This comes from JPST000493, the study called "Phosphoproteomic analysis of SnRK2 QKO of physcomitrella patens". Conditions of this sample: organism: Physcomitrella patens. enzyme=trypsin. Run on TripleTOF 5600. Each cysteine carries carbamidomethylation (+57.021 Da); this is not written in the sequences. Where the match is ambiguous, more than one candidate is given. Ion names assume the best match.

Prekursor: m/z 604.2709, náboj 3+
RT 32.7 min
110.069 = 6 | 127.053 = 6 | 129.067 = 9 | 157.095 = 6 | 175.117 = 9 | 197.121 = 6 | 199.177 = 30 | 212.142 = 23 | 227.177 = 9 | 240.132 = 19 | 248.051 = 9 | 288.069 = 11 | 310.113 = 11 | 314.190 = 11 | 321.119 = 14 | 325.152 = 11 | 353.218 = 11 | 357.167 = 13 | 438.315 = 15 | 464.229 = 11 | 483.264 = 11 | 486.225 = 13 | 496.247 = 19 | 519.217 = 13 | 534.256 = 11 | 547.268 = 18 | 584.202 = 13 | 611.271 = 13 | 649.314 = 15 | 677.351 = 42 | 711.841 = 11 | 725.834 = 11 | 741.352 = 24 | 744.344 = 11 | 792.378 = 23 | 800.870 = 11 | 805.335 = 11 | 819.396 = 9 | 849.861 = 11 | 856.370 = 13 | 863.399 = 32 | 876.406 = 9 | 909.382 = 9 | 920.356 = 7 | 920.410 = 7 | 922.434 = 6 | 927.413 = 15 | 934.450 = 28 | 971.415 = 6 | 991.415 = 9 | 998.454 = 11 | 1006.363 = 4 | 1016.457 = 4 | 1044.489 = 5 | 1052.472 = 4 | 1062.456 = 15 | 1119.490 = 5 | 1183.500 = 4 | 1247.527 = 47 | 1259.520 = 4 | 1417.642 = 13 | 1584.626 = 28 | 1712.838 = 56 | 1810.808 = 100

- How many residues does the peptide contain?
  Residue count: 17.

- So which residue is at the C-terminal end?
  R (arginine).

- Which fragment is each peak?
  - y1 +R, 175.117
- y4 +AM[+15.9949]A, 464.229
- y5 +M[+15.9949], 611.271
- y7 +GH, 805.335
- y8 +D, 920.356
- y9 +A, 991.415
- y10 +A, 1062.456
- y12 +GQ, 1247.527
- y14 +GL, 1417.642
- y15 +S[+79.9663], 1584.626
- b2 +IL, 227.177
- y5-64, 547.268
- y7-64, 741.352
- y8-64, 856.370
- y9-64, 927.413
- y10-64, 998.454
- b4-98, 353.218
- b12-17, 1183.500
- a2, 199.177
- parent, 1810.808
- int. DGH, 310.113
- immonium H, 110.069

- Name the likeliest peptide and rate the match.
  {"ILS[+79.9663]GLGQAADGHM[+15.9949]AM[+15.9949]AR": "99%"}

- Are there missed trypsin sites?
  Zero.